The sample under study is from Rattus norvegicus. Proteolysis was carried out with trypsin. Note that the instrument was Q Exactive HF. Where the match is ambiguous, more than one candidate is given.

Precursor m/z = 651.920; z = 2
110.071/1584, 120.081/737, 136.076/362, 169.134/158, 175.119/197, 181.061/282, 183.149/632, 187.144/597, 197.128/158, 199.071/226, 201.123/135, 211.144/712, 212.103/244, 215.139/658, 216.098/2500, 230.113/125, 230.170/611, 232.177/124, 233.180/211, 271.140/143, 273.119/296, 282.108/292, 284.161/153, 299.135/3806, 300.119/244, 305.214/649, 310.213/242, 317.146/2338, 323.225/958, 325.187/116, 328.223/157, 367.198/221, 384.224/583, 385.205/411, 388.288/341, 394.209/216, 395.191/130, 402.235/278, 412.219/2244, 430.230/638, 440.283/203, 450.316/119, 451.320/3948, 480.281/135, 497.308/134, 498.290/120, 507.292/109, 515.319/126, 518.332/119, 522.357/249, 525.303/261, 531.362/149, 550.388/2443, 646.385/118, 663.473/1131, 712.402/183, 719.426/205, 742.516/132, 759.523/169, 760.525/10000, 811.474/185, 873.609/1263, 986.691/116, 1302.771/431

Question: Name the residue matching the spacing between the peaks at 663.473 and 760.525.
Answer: The gap amounts to 97.052; the matching residue is proline (P) at residue mass 97.053.

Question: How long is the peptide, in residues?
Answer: Residues: 9.

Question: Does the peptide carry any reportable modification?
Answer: Yes, it carries a TMTpro tag on K9.

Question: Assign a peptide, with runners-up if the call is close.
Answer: SQTILPLVK[+304.2071] (0.99)

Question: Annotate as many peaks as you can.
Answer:
ion	m/z
internal LP-CO	183.149
internal TI-CO	187.144
internal TI-H2O	197.128
b2-NH3	199.071
internal LP	211.144
internal QT-H2O	212.103
internal TI	215.139
b2	216.098
internal QT	230.113
b3-H2O	299.135
b3-NH3	300.119
intact tag	305.214
internal PLV	310.213
b3	317.146
internal TIL	328.223
a4	402.235
b4-H2O	412.219
b4	430.230
y1	451.320
b5-H2O	525.303
y2	550.388
y3	663.473
y4-H2O	742.516
y4	760.525
y5	873.609
y6	986.691

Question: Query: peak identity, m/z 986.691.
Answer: The peak at m/z 986.691 is the ion y6, which here means the last 6 residues (ILPLVK), charge 1+.

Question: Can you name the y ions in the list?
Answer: y1, y2, y3, y4, y5 and y6.

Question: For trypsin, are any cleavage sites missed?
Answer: No missed sites.